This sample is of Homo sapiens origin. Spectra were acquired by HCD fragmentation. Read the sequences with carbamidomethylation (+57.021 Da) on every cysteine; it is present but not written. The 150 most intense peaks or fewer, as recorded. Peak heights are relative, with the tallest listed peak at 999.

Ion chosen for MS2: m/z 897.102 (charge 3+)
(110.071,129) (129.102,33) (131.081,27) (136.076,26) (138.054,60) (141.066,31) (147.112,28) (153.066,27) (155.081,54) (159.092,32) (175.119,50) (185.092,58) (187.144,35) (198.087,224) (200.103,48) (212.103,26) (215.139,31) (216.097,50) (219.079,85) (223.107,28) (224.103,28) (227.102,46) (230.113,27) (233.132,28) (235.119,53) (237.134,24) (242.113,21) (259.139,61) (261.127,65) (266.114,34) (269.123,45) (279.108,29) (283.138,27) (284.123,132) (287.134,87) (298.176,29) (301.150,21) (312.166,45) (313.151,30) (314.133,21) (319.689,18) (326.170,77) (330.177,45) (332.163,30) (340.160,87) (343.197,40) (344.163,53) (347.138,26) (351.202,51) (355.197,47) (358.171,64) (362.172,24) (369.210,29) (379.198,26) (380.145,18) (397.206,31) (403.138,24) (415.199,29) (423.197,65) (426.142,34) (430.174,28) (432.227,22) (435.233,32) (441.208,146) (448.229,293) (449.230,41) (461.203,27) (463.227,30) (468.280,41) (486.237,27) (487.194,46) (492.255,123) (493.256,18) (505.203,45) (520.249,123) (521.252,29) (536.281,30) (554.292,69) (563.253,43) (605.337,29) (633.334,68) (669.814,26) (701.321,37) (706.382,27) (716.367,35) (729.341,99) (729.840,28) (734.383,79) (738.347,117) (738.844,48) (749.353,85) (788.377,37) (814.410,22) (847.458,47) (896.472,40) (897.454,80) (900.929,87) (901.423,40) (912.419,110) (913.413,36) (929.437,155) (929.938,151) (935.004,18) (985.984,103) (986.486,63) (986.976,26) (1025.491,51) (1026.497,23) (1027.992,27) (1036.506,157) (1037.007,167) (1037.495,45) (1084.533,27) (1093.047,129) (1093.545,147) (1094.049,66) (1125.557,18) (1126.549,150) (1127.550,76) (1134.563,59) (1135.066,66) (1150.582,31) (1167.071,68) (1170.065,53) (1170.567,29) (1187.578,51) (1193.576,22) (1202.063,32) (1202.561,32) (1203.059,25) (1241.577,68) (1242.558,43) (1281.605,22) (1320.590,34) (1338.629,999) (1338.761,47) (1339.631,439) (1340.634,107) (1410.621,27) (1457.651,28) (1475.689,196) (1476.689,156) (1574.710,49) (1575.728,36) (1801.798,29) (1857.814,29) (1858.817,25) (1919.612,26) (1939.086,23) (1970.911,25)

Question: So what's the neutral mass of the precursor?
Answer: The m/z less the proton mass (1.00728), all multiplied by 3, is 2688.284 Da.

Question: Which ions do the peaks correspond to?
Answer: 110.071 -> imm H, 131.081 -> a2, 136.076 -> imm Y, 141.066 -> b2-H2O, 155.081 -> internal GP, 159.092 -> imm W, 175.119 -> y1, 187.144 -> internal LT-CO, 198.087 -> b3-H2O, 200.103 -> internal GAA, 212.103 -> internal TGA-H2O, 215.139 -> internal LT, 216.097 -> b3, 219.079 -> internal AM[Oxidation], 227.102 -> internal PE, 230.113 -> internal TGA, 233.132 -> internal M[Oxidation]L-CO, 235.119 -> internal HP, 237.134 -> internal VH, 259.139 -> a4, 261.127 -> internal M[Oxidation]L, 266.114 -> internal GPE-H2O, 269.123 -> b4-H2O, 284.123 -> internal GPE, 287.134 -> b4, 301.150 -> internal TGAA, 314.133 -> internal PDT, 326.170 -> internal PEV, 330.177 -> a5, 332.163 -> internal AM[Oxidation]L, 340.160 -> b5-H2O, 344.163 -> internal M[Oxidation]LT-H2O, 347.138 -> internal GAAM[Oxidation], 358.171 -> b5, 362.172 -> internal M[Oxidation]LT, 369.210 -> internal TLGP, 397.206 -> internal LGPE, 441.208 -> b6-CH4SO, 448.229 -> y3, 449.230 -> y3 isotope, 463.227 -> internal PEVH, 487.194 -> b6-H2O, 505.203 -> b6, 554.292 -> b7-CH4SO, 563.253 -> y4, 669.814 -> y11++, 701.321 -> b8-H2O, 729.341 -> y12-H2O++, 729.840 -> y12-H2O++ isotope, 738.347 -> y12++, 738.844 -> y12++ isotope, 749.353 -> y6, 814.410 -> b9-H2O, 900.929 -> y15++, 901.423 -> y15++ isotope, 912.419 -> y7, 929.437 -> y16++, 929.938 -> y16++ isotope, 985.984 -> y17++, 986.486 -> y17++ isotope, 1027.992 -> y18-NH3++, 1036.506 -> y18++, 1037.007 -> y18++ isotope, 1084.533 -> y19-NH3++, 1093.047 -> y19++, 1093.545 -> y19++ isotope, 1094.049 -> y19++ 2nd isotope, 1126.549 -> y9, 1127.550 -> y9 isotope, 1193.576 -> y21-NH3++, 1241.577 -> y10, 1338.629 -> y11, 1339.631 -> y11 isotope, 1340.634 -> y11 2nd isotope, 1475.689 -> y12, 1476.689 -> y12 isotope

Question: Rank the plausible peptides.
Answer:
1. GTGAAM[Oxidation]LTLGPEVHPDTIYSVDWSR, almost certain, 99%

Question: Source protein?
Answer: Coronin-1A (CORO1A, P31146), residues 162 to 186.